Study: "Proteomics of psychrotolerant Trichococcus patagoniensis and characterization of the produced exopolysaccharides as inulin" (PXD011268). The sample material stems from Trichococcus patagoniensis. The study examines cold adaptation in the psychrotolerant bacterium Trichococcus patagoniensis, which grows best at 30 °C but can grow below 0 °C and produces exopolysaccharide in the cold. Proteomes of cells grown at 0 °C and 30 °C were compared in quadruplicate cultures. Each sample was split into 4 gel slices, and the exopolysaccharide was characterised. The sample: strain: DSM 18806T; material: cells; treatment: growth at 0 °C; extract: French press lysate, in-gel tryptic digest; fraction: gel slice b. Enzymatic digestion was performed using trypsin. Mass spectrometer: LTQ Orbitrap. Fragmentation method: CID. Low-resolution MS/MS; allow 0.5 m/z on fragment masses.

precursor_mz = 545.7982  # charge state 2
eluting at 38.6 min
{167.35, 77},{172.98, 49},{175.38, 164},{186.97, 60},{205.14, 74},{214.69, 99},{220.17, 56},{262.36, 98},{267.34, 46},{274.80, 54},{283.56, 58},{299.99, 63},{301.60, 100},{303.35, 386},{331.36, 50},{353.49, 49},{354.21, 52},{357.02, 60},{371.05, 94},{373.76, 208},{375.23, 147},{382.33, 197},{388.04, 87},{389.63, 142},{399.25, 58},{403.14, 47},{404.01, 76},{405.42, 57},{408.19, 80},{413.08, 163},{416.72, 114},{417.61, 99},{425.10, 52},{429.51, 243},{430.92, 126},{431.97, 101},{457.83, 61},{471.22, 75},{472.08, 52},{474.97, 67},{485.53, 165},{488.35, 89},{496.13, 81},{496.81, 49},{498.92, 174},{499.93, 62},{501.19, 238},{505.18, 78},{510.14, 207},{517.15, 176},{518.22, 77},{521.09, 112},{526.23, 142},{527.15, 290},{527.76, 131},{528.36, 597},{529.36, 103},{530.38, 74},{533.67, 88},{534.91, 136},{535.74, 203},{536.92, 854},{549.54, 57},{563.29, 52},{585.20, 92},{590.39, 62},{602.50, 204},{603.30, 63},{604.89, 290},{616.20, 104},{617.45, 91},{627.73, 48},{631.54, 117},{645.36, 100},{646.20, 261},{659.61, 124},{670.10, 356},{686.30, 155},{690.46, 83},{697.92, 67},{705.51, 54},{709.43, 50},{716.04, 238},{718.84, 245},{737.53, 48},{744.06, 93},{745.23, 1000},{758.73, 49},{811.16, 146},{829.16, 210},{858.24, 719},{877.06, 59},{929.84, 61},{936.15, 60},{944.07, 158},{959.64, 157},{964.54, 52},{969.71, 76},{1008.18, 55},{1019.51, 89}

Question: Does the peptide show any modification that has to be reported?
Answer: Negative.

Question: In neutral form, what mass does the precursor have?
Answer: Subtract 1.00728 from the m/z and multiply the result by 2: 1089.582 Da.

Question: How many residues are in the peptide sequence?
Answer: Peptide length = 9 residues.

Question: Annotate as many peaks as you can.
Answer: 616.20 (y5) | 745.23 (y6) | 858.24 (y7) | 429.51 (y7^2) | 474.97 (b4) | 716.04 (b6) | 829.16 (b7) | 944.07 (b8) | 357.02 (y3-H2O) | 811.16 (b7-H2O) | 536.92 (p-H2O^2)

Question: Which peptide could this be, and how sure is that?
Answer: {"MTIEQLIDK": "high"}

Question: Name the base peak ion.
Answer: The peak at m/z 745.23 is the ion y6, which here means the last 6 residues (EQLIDK), charge 1+.

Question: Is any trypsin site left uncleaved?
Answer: Zero missed sites.

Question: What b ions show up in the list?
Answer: b4, b6, b7 and b8.